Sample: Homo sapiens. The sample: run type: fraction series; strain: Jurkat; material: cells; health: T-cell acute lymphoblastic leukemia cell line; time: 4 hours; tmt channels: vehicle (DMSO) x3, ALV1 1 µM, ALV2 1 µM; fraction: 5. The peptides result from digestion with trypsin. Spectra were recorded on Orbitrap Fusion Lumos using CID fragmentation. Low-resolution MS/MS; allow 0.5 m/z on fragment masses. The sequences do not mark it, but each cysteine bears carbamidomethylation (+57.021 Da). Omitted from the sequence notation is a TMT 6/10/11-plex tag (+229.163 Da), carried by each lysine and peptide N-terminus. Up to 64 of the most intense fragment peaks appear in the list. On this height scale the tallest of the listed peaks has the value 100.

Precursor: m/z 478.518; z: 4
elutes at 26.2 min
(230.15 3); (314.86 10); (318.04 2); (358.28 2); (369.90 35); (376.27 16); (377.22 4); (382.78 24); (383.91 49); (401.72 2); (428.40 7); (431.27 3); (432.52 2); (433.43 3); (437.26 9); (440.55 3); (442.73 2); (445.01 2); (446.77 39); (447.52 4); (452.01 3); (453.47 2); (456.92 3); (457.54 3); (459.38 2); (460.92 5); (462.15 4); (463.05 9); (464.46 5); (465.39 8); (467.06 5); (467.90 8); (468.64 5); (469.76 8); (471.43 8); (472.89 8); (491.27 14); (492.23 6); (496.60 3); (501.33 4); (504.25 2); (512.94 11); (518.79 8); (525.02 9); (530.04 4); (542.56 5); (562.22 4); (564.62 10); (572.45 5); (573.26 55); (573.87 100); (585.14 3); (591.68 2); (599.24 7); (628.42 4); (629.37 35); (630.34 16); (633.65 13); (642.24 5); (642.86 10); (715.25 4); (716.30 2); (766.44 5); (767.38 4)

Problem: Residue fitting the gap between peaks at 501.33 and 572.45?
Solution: The gap amounts to 71.12; the matching residue is alanine (A) at residue mass 71.04.

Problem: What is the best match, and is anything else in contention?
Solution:
- SLAAGHPGYISHDK (confidence 99%)

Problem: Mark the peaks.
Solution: 314.86 y3(2+) | 376.27 y1 | 377.22 y1 isotope | 382.78 y8(3+) | 383.91 b6(2+) | 491.27 y2 | 492.23 y2 isotope | 501.33 b3 | 512.94 b13(3+) | 525.02 y7(2+) | 572.45 b4 | 573.26 y8(2+) | 628.42 y3 | 629.37 b5 | 630.34 b5 isotope | 766.44 b6

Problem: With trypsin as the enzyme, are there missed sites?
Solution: There are none.